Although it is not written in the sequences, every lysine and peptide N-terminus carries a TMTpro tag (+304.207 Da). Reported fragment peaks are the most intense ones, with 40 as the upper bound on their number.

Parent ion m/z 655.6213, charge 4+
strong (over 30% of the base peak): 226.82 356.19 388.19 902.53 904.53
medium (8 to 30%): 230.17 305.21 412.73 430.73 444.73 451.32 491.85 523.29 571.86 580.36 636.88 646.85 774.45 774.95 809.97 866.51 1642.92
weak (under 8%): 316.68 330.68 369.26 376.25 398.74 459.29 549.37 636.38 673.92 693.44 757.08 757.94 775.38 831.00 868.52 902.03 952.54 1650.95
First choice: AM(+15.99)HDIIASDTFDKVK (very strong, 99%)
PTMs: oxidation on M2; Calculated mass: 2618.4560 Da; Bonds covered: 10 of 14; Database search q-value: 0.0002; Residues whose order the peaks leave open: S8-F11, K13-V14
Peak assignments: 451.32 y1, 491.85 y3++, 549.37 y4++, 774.45 y8++, 809.97 y9++, 866.51 y10++, 376.25 b1, 523.29 b2, 330.68 b3++, 775.38 b4, 388.19 b4++, 444.73 b5++, 459.29 b2-CH4SO, 305.21 cleaved tag, 774.95 y8++ isotope

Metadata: The sample was digested using trypsin. Acquired on Orbitrap Fusion Lumos.